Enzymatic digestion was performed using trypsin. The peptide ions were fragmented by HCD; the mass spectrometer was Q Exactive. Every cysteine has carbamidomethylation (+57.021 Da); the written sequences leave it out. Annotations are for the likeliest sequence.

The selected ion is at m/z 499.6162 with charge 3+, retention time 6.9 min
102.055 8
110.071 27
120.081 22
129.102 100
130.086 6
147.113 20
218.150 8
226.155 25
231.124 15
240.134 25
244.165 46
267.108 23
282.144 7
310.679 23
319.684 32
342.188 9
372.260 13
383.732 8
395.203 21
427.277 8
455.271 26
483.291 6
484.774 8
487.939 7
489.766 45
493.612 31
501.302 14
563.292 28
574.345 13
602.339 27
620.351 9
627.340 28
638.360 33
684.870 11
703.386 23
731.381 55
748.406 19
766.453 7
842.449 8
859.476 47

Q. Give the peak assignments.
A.
147.11 → y1 +K
244.17 → y2 +P
372.26 → y3 +K
501.30 → y4 +E
638.36 → y5 +H
319.68 → y5^2
766.45 → y6 +K
383.73 → y6^2
342.19 → b3 +RQG
455.27 → b4 +L
602.34 → b5 +F
731.38 → b6 +E
859.48 → b7 +K
563.29 → b9^2 +HE
627.34 → b10^2 +K
129.10 → y1-H2O
130.09 → y1-NH3
226.16 → y2-H2O
483.29 → y4-H2O
620.35 → y5-H2O
310.68 → y5-H2O^2
842.45 → b7-NH3
489.77 → b8-H2O^2
427.28 → a4
574.35 → a5
703.39 → a6
493.61 → parent-H2O^3
267.11 → int. HE
395.20 → int. EKH
102.06 → E immonium
110.07 → H immonium
120.08 → F immonium

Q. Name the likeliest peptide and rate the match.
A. RQGLFEKHEKPK (0.99)